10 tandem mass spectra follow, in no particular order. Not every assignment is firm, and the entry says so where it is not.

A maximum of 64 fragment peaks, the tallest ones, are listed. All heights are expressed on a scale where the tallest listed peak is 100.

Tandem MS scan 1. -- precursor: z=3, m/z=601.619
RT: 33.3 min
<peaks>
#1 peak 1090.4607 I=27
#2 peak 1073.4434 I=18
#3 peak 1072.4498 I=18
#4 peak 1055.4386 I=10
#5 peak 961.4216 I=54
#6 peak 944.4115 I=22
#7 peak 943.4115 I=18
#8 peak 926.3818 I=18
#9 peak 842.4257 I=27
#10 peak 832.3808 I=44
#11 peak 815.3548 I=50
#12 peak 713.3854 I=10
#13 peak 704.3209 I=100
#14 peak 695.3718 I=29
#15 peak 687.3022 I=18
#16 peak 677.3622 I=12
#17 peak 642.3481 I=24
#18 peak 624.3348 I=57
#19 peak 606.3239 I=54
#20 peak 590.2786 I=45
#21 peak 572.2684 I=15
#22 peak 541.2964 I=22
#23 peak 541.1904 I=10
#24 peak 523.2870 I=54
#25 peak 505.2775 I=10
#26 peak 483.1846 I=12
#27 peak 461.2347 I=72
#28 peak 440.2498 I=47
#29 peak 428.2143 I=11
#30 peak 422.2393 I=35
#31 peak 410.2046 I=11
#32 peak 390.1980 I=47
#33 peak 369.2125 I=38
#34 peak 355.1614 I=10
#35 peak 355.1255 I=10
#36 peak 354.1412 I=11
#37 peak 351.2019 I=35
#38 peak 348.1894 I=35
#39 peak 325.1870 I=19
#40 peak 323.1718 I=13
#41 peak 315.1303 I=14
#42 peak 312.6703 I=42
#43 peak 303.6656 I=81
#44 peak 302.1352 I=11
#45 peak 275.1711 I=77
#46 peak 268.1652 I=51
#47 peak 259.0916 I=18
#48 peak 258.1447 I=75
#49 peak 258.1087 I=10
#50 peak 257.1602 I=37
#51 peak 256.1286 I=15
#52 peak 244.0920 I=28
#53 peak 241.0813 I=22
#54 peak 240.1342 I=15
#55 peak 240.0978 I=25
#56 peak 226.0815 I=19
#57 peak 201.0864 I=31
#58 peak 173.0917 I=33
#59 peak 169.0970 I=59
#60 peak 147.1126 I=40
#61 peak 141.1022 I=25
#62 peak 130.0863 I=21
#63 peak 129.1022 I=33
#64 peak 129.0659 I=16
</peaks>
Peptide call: PAVTATTAEEQNEADQK (0.99)
Peak labels: {"129.1022": "y1-H2O", "130.0863": "y1-NH3", "141.1022": "a2", "147.1126": "y1", "169.0970": "b2", "173.0917": "internal TA", "201.0864": "internal AE", "226.0815": "internal NE-H2O", "240.0978": "internal EQ-H2O", "241.0813": "internal EE-H2O", "244.0920": "internal NE", "257.1602": "y2-H2O", "258.1087": "internal EQ", "258.1447": "y2-NH3", "259.0916": "internal EE", "268.1652": "b3", "275.1711": "y2", "302.1352": "internal TAE", "315.1303": "internal NEA", "351.2019": "b4-H2O", "369.2125": "b4", "390.1980": "y3", "422.2393": "b5-H2O", "440.2498": "b5", "461.2347": "y4", "523.2870": "b6-H2O", "541.2964": "b6", "572.2684": "y5-H2O", "590.2786": "y5", "624.3348": "b7-H2O", "642.3481": "b7", "695.3718": "b8-H2O", "704.3209": "y6", "713.3854": "b8", "815.3548": "y7-NH3", "832.3808": "y7", "842.4257": "b9", "943.4115": "y8-H2O", "961.4216": "y8", "1072.4498": "y9-H2O", "1073.4434": "y9-NH3", "1090.4607": "y9"}

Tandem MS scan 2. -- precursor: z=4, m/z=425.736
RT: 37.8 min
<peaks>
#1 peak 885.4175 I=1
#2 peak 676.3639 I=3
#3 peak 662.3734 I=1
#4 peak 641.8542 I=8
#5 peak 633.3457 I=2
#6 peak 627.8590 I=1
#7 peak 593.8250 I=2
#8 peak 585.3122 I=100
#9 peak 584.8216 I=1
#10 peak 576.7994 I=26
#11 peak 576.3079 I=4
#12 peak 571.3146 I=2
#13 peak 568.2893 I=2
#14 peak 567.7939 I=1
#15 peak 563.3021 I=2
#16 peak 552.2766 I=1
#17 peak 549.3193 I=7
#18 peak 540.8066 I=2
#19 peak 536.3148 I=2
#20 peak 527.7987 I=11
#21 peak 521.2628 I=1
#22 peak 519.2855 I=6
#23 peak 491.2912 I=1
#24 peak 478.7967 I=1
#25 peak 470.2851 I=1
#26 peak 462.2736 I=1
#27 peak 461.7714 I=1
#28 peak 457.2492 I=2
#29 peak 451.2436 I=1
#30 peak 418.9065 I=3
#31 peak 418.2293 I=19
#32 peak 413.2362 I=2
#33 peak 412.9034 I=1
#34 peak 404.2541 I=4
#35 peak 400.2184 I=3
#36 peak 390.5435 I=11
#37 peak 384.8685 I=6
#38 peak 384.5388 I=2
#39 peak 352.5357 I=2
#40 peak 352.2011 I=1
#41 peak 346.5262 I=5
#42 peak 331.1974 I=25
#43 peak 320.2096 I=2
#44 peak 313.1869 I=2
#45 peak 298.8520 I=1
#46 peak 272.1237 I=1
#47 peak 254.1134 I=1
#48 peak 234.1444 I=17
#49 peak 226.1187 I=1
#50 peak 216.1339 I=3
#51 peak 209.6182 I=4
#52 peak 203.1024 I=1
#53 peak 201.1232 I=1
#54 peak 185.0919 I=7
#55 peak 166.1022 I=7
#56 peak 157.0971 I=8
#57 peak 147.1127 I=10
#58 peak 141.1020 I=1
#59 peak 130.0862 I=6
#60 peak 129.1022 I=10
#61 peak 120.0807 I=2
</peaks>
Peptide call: KRTHRIFDDISPSK (0.99)
Peak labels: {"120.0807": "immonium F", "129.1022": "y1-H2O", "130.0862": "y1-NH3", "147.1127": "y1", "157.0971": "y3-H2O^2+", "166.1022": "y3^2+", "185.0919": "internal SP", "201.1232": "internal IS", "209.6182": "y4^2+", "216.1339": "y2-H2O", "234.1444": "y2", "254.1134": "internal SPS-H2O", "272.1237": "internal SPS", "313.1869": "y3-H2O", "331.1974": "y3", "352.2011": "b8^3+", "390.5435": "b9^3+", "400.2184": "y4-H2O", "418.2293": "y4", "457.2492": "b11^3+", "461.7714": "b7-NH3^2+", "462.2736": "b7-NH3^2+ isotope", "470.2851": "b7^2+", "519.2855": "b8-NH3^2+", "527.7987": "b8^2+", "576.3079": "b9-H2O^2+", "576.7994": "b9-NH3^2+", "585.3122": "b9^2+", "633.3457": "b10-NH3^2+", "641.8542": "b10^2+", "676.3639": "b11-H2O^2+"}

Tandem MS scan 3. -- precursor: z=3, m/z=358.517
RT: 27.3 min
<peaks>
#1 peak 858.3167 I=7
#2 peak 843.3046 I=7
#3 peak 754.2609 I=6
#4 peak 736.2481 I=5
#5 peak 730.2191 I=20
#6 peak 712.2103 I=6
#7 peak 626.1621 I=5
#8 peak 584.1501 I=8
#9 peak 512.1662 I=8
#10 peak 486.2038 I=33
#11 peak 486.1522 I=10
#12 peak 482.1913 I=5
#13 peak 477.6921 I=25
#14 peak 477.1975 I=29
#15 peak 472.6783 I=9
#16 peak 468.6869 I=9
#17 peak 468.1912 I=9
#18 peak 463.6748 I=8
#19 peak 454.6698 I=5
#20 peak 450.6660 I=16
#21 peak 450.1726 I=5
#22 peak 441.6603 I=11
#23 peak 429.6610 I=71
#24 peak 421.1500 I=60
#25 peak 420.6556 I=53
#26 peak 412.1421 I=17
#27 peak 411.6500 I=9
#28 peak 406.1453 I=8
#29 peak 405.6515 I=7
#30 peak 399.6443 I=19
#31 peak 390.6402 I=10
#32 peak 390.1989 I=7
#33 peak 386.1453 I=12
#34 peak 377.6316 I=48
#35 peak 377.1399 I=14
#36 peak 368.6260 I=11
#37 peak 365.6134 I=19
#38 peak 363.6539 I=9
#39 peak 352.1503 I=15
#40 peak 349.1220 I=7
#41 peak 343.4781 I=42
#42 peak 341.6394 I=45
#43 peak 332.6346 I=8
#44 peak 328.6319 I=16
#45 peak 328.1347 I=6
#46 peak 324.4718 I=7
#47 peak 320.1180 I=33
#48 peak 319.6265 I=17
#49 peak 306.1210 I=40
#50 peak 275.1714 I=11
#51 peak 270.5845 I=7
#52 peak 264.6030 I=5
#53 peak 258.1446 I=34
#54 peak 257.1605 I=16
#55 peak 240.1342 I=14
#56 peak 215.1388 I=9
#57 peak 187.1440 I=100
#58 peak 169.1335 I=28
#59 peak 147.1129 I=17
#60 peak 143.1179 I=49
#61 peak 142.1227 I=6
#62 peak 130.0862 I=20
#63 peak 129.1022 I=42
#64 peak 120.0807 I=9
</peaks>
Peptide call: TINDFQAHK (0.70); or anything else (0.30)
Peak labels: {"120.0807": "immonium F", "129.1022": "y1-H2O", "130.0862": "y1-NH3", "147.1129": "y1", "187.1440": "a2", "215.1388": "b2"}

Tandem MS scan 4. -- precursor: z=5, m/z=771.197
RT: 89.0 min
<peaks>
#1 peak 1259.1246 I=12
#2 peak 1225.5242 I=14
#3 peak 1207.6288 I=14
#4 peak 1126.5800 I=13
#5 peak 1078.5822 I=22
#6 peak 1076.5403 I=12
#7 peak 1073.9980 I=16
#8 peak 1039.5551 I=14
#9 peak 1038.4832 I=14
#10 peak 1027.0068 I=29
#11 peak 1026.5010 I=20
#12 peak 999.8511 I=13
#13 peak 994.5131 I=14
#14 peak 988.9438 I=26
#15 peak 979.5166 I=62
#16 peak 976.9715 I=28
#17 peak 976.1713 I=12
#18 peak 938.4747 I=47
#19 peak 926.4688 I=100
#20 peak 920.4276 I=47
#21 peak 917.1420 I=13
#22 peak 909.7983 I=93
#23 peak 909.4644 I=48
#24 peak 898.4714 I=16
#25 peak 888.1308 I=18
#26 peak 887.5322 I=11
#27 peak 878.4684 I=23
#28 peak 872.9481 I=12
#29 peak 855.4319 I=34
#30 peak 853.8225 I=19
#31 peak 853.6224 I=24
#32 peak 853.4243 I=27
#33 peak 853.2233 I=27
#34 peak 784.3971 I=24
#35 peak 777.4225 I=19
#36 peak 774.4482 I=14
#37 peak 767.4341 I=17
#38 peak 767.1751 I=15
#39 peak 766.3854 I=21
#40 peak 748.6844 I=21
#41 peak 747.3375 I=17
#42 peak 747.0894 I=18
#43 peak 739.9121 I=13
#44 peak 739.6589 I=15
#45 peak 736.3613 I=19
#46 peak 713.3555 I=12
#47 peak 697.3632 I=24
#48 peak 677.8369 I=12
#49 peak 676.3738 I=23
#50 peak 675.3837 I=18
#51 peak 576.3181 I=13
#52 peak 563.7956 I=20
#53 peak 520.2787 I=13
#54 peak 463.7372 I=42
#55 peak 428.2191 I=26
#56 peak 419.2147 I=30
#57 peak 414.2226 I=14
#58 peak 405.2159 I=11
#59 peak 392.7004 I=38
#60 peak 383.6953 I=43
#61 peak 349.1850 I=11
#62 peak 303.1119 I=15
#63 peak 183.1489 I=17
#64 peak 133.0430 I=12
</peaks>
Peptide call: TERPVNSAALSPILDHVVLGGGQDAM(ox)EVTTTSTRQGK (0.90)
Peak labels: {"349.1850": "b6^2+", "383.6953": "b7-H2O^2+", "392.7004": "b7^2+", "419.2147": "b8-H2O^2+", "428.2191": "b8^2+", "463.7372": "b9^2+", "520.2787": "b10^2+", "563.7956": "b11^2+", "576.3181": "internal PILDH", "675.3837": "internal PILDHV", "676.3738": "y6", "677.8369": "y12^2+", "697.3632": "b6", "713.3555": "y13^2+", "766.3854": "b7-H2O", "777.4225": "y7", "784.3971": "b7", "855.4319": "b8", "878.4684": "y8", "898.4714": "a9", "909.4644": "y26^3+", "909.7983": "y26^3+ isotope", "920.4276": "y18^2+", "926.4688": "b9", "938.4747": "y27^3+", "976.1713": "y28^3+", "976.9715": "y19^2+", "979.5166": "y9", "999.8511": "y29^3+", "1026.5010": "y20^2+", "1027.0068": "y20^2+ isotope", "1039.5551": "b10", "1078.5822": "y10", "1126.5800": "b11", "1207.6288": "y11"}

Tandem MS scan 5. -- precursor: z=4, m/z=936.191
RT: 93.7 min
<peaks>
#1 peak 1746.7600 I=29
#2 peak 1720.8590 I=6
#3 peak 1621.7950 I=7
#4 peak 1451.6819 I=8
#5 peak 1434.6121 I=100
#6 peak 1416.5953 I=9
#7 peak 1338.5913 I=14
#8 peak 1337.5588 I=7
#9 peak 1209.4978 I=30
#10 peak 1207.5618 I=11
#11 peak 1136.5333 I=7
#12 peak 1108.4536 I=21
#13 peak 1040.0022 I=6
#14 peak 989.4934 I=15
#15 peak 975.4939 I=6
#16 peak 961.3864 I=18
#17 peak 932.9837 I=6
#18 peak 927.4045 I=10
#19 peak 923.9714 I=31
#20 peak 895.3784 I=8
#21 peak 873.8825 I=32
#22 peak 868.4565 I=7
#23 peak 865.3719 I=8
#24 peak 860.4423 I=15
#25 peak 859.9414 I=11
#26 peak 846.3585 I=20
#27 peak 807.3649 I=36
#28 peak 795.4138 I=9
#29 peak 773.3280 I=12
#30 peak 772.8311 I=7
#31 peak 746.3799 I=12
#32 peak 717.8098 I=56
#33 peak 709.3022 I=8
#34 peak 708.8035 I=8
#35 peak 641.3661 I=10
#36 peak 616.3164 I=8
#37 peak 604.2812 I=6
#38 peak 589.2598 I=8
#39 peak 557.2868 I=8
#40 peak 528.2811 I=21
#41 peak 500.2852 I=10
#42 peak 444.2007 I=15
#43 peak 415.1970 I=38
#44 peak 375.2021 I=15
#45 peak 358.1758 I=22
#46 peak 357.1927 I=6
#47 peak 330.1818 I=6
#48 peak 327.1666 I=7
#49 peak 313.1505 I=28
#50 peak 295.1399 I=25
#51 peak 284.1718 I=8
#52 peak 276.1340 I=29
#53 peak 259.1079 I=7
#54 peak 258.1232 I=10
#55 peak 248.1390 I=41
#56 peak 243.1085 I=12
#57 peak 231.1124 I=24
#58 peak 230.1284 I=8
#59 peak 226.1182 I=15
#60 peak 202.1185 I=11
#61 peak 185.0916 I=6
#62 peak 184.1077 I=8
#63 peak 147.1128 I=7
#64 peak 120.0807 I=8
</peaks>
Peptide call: QFVGLLALQNHQC(cam)INQMPSQPQTFDC(cam)EIC(cam)HK (0.90)
Peak labels: {"120.0807": "immonium F", "147.1128": "y1", "185.0916": "internal PS", "226.1182": "internal QP", "243.1085": "internal QN", "248.1390": "a2", "258.1232": "b2-H2O", "259.1079": "b2-NH3", "276.1340": "b2", "284.1718": "y2", "295.1399": "internal PSQ-H2O", "313.1505": "internal PSQ", "327.1666": "internal PQT", "357.1927": "b3-H2O", "358.1758": "b3-NH3", "375.2021": "b3", "415.1970": "b4-NH3", "444.2007": "y3", "528.2811": "b5-NH3", "557.2868": "y4", "589.2598": "internal PQTFD", "641.3661": "b6-NH3", "708.8035": "y11-H2O^2+", "709.3022": "y11-NH3^2+", "717.8098": "y11^2+", "746.3799": "b13-H2O^2+", "772.8311": "y12-H2O^2+", "773.3280": "y12-NH3^2+", "846.3585": "y6", "859.9414": "b15-H2O^2+", "860.4423": "b15-NH3^2+", "865.3719": "y14-NH3^2+", "873.8825": "y14^2+", "923.9714": "b16-H2O^2+", "932.9837": "b16^2+", "961.3864": "y7", "989.4934": "b17-H2O^2+", "1108.4536": "y8", "1209.4978": "y9", "1337.5588": "y10", "1416.5953": "y11-H2O", "1434.6121": "y11", "1746.7600": "y14"}

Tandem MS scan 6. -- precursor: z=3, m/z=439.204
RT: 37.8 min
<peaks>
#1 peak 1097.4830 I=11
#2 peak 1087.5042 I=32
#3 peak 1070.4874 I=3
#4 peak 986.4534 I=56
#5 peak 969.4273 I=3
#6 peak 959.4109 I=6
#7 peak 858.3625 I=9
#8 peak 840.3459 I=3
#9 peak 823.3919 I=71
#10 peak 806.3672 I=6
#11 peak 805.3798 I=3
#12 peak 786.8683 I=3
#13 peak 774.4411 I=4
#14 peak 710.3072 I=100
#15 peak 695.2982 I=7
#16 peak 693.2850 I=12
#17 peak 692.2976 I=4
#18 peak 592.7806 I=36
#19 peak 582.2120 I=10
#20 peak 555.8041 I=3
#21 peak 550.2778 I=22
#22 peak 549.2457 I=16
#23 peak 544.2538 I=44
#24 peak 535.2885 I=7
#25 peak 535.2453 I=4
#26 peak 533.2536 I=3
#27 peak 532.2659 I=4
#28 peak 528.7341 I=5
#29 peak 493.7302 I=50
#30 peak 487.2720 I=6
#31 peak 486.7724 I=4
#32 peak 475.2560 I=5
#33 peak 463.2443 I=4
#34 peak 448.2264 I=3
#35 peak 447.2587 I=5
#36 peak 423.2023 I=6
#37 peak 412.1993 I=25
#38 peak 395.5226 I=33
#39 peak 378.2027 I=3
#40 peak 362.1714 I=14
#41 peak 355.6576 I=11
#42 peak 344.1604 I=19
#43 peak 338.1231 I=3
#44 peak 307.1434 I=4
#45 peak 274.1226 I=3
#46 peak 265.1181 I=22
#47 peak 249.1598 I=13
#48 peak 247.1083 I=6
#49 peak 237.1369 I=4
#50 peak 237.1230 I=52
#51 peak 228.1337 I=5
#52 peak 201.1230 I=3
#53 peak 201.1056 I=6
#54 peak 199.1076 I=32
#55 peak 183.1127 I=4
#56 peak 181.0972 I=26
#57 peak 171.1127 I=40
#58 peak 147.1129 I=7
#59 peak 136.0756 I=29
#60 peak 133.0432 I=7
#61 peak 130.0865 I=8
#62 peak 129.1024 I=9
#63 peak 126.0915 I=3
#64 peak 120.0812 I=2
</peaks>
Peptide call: MPTYIC(cam)SRC(cam)K (0.99)
Peak labels: {"129.1024": "y1-H2O", "130.0865": "y1-NH3", "133.0432": "immonium C(cam)", "136.0756": "immonium Y", "147.1129": "y1", "171.1127": "internal PT-CO", "181.0972": "internal PT-H2O", "199.1076": "internal PT", "201.1056": "a2", "237.1230": "internal TY-CO", "247.1083": "internal TY-H2O", "265.1181": "internal TY", "274.1226": "internal IC(cam)", "307.1434": "y2", "344.1604": "internal PTY-H2O", "355.6576": "y5^2+", "362.1714": "internal PTY", "378.2027": "internal TYI", "395.5226": "y9^3+", "412.1993": "y6^2+", "463.2443": "y3", "475.2560": "internal PTYI", "493.7302": "y7^2+", "532.2659": "y4-H2O", "533.2536": "y4-NH3", "535.2453": "y8-H2O^2+", "544.2538": "y8^2+", "550.2778": "y4", "592.7806": "y9^2+", "692.2976": "y5-H2O", "693.2850": "y5-NH3", "710.3072": "y5", "805.3798": "y6-H2O", "806.3672": "y6-NH3", "823.3919": "y6", "969.4273": "y7-NH3", "986.4534": "y7", "1087.5042": "y8"}

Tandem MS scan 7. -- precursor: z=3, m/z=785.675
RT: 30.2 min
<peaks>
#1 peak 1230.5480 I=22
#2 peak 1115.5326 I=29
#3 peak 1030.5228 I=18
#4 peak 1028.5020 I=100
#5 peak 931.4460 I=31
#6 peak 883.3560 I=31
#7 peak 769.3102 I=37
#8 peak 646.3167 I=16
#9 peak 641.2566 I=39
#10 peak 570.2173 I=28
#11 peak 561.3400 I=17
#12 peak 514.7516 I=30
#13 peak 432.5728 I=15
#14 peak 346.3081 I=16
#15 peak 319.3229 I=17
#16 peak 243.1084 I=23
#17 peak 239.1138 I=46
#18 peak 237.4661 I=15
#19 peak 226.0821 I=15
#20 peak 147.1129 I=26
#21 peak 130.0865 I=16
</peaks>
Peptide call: THEDSAQNQNDSPNDDNNLVK (0.99)
Peak labels: {"130.0865": "y1-NH3", "147.1129": "y1", "239.1138": "b2", "243.1084": "internal QN", "514.7516": "y9^2+", "570.2173": "b5", "641.2566": "b6", "769.3102": "b7", "883.3560": "b8", "931.4460": "y8", "1028.5020": "y9", "1115.5326": "y10", "1230.5480": "y11"}

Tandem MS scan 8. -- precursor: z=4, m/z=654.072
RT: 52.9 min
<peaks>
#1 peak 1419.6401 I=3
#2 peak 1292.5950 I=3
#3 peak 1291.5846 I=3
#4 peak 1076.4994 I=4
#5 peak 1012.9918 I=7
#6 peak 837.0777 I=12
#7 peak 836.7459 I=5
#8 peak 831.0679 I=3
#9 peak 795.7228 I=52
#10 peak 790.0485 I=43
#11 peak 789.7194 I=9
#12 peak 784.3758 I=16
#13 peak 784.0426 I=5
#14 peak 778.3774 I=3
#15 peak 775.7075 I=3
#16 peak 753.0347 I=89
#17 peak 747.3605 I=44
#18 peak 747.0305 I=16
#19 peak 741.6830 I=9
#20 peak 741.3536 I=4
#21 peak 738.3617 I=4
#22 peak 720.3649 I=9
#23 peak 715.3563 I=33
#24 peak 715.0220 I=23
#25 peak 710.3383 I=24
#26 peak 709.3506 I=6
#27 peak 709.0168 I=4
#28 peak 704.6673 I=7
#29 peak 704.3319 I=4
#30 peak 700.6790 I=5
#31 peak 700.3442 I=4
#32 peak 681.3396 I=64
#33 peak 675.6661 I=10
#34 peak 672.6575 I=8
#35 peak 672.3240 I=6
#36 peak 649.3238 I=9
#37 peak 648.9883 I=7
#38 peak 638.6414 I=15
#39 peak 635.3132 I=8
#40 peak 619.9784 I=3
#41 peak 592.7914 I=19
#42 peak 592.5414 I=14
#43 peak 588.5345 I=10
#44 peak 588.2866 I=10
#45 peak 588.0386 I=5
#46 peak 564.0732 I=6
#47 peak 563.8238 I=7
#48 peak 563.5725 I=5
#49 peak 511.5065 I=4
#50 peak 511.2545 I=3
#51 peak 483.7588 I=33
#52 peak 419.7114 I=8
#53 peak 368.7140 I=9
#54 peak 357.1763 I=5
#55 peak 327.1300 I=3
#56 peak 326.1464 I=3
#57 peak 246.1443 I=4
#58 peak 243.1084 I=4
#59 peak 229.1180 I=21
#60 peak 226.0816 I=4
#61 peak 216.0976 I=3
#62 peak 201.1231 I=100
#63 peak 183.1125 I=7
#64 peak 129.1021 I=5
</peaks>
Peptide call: DLQNTPSFRDGISTDTENRYRK (0.90)
Peak labels: {"129.1021": "y1-H2O", "201.1231": "a2", "216.0976": "internal NT", "229.1180": "b2", "243.1084": "internal QN", "246.1443": "y5^3+", "357.1763": "b3", "368.7140": "y5^2+", "483.7588": "y7^2+", "619.9784": "y15^3+", "635.3132": "y10^2+", "648.9883": "y16^3+", "649.3238": "y16^3+ isotope", "681.3396": "y17^3+", "715.0220": "y18^3+", "715.3563": "y18^3+ isotope", "720.3649": "y12^2+", "753.0347": "y19^3+", "795.7228": "y20^3+", "1012.9918": "y17-NH3^2+"}

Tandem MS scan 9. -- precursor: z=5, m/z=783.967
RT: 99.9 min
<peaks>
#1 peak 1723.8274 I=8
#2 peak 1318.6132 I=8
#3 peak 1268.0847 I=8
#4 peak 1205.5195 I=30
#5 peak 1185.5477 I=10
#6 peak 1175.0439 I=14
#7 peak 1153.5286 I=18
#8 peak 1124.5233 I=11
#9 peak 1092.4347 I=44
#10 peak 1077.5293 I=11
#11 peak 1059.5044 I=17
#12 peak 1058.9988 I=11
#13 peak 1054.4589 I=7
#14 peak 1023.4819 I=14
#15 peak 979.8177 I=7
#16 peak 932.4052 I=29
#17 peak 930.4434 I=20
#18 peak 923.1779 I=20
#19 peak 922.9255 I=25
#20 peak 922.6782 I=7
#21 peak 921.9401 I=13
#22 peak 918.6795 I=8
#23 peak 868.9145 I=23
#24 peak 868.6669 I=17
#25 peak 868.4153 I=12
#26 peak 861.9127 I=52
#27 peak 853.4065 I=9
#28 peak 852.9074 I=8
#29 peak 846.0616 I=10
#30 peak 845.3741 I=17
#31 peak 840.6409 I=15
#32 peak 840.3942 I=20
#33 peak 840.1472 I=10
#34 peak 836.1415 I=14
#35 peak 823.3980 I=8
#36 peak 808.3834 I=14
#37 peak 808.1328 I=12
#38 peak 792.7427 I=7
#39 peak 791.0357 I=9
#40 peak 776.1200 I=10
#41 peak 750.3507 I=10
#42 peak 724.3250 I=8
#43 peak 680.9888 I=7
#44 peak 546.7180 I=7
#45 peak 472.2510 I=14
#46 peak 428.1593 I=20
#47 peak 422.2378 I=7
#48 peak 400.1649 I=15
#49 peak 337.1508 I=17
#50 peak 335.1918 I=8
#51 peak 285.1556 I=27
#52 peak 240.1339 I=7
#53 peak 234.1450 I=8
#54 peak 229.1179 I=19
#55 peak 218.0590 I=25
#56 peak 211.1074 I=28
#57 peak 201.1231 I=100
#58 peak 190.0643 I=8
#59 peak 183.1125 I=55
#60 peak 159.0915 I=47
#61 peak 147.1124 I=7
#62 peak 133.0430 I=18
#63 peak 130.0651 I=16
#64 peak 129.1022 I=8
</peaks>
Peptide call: EVGC(cam)IEGAHESIVWTMAWHPLGHILC(cam)SGSNDHTSK (0.99)
Peak labels: {"129.1022": "y1-H2O", "133.0430": "immonium C(cam)", "147.1124": "y1", "190.0643": "internal GC(cam)-CO", "201.1231": "a2", "211.1074": "b2-H2O", "218.0590": "internal GC(cam)", "229.1179": "b2", "234.1450": "y2", "335.1918": "y3", "428.1593": "b4-H2O", "472.2510": "y4", "546.7180": "y10^2+", "845.3741": "y8", "852.9074": "y16-H2O^2+", "853.4065": "y16-NH3^2+", "861.9127": "y16^2+", "930.4434": "y17^2+", "932.4052": "y9", "1023.4819": "y18^2+", "1058.9988": "y19^2+", "1059.5044": "y19^2+ isotope", "1092.4347": "y10", "1124.5233": "y20^2+", "1175.0439": "y21^2+", "1205.5195": "y11", "1268.0847": "y22^2+", "1318.6132": "y12"}

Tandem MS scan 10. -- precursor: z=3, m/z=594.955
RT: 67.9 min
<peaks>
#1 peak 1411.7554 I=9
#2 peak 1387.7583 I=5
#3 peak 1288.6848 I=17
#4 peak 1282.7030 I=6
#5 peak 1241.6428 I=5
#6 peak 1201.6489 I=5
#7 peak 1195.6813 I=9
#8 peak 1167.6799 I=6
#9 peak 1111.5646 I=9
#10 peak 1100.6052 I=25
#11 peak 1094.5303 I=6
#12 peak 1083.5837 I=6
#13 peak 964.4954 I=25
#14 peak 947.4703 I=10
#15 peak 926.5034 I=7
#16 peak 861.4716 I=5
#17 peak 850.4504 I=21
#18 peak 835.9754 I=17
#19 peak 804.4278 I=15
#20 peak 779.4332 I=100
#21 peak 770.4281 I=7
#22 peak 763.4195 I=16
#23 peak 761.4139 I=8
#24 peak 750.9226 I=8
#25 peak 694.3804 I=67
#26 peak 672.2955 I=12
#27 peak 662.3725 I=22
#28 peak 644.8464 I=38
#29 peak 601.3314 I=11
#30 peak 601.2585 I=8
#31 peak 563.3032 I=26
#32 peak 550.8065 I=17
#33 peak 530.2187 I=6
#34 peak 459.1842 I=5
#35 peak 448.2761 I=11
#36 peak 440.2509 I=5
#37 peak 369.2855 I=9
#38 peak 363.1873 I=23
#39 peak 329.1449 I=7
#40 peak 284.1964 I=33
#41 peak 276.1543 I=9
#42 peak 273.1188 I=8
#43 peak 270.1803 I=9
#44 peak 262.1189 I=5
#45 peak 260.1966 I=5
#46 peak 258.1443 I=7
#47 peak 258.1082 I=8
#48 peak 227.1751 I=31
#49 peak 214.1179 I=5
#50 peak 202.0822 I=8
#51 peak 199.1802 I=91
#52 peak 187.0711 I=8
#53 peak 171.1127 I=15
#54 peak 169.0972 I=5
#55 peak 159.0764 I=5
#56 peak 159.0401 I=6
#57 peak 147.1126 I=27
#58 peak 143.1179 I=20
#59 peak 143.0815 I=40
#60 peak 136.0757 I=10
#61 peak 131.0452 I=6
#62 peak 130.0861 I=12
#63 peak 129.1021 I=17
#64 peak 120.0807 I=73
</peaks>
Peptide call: AAADASNAFNSTVDSTLK (0.99)
Peak labels: {"120.0807": "immonium F", "129.1021": "y1-H2O", "130.0861": "y1-NH3", "143.0815": "b2", "147.1126": "y1", "214.1179": "b3", "258.1082": "internal AAD", "260.1966": "y2", "273.1188": "internal ASN", "329.1449": "b4", "448.2761": "y4", "563.3032": "y5", "601.2585": "b7", "662.3725": "y6", "672.2955": "b8", "763.4195": "y7", "850.4504": "y8", "947.4703": "y9-NH3", "964.4954": "y9", "1094.5303": "y10-NH3", "1111.5646": "y10"}

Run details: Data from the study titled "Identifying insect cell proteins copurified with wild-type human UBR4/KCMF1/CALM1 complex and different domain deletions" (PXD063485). Organism of origin: Trichoplusia ni. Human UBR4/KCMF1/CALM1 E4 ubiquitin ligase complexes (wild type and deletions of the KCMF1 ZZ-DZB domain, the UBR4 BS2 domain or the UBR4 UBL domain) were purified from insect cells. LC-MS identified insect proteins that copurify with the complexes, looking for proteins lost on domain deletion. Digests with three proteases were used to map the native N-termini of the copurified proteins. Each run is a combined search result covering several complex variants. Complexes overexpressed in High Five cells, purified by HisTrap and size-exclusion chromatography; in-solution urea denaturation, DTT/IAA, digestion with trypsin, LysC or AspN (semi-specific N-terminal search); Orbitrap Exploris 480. Sample conditions: strain: High Five cells; material: purified recombinant human UBR4/KCMF1/CALM1 complex with copurified insect proteins; extract: HisTrap affinity and size-exclusion purification. Proteolytic enzyme: trypsin. Spectra were recorded on Orbitrap Exploris 480 using HCD fragmentation.